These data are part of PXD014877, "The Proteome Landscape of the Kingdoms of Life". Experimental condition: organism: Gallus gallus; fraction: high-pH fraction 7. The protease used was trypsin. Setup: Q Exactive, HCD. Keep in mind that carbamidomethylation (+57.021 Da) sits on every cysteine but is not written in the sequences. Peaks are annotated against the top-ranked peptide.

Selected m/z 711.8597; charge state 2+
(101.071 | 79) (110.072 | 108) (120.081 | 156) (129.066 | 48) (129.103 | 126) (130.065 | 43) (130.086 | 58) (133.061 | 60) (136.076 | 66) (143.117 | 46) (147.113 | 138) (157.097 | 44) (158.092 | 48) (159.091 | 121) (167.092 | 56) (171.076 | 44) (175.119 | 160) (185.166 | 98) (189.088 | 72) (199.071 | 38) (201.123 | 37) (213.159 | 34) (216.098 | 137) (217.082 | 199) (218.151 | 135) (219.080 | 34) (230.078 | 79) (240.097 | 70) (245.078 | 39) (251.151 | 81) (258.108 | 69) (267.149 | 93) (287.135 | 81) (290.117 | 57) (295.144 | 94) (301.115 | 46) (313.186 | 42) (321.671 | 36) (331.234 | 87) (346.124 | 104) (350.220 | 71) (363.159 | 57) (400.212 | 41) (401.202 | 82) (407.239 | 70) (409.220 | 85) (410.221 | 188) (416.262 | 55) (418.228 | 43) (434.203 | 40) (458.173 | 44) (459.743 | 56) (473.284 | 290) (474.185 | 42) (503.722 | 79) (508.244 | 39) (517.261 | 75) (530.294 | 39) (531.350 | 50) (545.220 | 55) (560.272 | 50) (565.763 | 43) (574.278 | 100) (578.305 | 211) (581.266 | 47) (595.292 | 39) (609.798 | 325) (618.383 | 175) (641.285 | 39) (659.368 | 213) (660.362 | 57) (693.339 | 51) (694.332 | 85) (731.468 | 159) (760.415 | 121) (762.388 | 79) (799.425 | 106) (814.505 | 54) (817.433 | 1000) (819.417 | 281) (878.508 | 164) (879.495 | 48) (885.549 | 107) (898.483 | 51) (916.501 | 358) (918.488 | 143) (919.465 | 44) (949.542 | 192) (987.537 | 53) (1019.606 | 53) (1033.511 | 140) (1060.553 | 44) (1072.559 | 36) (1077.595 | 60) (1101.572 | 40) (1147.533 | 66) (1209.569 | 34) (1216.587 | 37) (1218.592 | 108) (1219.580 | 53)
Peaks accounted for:
147.11	y_1 +K
218.15	y_2 +A
331.23	y_3 +L
531.35	y_5 +SI
618.38	y_6 +S
731.47	y_7 +L
878.51	y_8 +M(+15.99)
949.54	y_9 +A
1077.60	y_10 +Q
217.08	b_2 +TD
346.12	b_3 +E
474.19	b_4 +Q
545.22	b_5 +A
129.10	y_1-H2O
130.09	y_1-NH3
201.12	y_2-NH3
814.51	y_8-CH4SO
530.29	y_10-H2O²⁺
199.07	b_2-H2O
189.09	a_2
101.07	imm(Q)
Match: TDEQAM(+15.99)LSSILAK
Match probability: 99%
Runners-up: none
Elemental formula: C59H103N15O23S
Monoisotopic mass: 1421.7072 Da
Cleavages seen: 10 of 12
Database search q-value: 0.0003
Protein: Ragulator complex protein LAMTOR1 (LAMTOR1, A0A8V0XD39)
Protein positions: 62-74
Species: Gallus gallus